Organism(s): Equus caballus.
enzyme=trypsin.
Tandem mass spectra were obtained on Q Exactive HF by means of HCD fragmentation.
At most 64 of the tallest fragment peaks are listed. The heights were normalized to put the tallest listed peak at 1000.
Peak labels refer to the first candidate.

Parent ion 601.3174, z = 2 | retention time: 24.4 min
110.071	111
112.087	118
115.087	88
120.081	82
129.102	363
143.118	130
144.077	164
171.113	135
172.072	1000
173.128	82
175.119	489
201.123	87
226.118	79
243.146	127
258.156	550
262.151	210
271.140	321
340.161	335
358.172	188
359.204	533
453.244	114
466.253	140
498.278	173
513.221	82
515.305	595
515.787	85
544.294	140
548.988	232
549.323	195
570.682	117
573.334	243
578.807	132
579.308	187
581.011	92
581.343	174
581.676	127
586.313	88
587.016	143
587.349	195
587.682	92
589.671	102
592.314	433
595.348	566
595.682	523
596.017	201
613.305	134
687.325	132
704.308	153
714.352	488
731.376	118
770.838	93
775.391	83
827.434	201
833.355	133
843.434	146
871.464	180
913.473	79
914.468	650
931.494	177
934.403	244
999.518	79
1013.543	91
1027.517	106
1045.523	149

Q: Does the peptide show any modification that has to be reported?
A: Yes, it is modified: carbamidomethylation on the N-terminus.

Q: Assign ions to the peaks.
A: 175.12 = y1 +R; 262.15 = y2 +S; 359.20 = y3 +P; 515.31 = y4 +R; 731.38 = y6 +TD; 931.49 = y8 +SI; 466.25 = y8^2; 515.79 = y9^2 +V; 544.29 = y10^2 +G; 172.07 = b2 +(cam)-GG; 271.14 = b3 +V; 358.17 = b4 +S; 687.33 = b7 +ITD; 843.43 = b8 +R; 1027.52 = b10 +PS; 498.28 = y4-17; 613.31 = y5-17; 714.35 = y6-17; 827.43 = y7-17; 914.47 = y8-17; 1013.54 = y9-17; 340.16 = b4-18; 453.24 = b5-18; 144.08 = a2; 243.15 = a3; 999.52 = a10; 592.31 = p-18^2; 173.13 = int(SI-28); 201.12 = int(SI); 112.09 = imm(R-17)

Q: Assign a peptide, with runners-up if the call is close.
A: (cam)-GGVSITDRPSR - 90%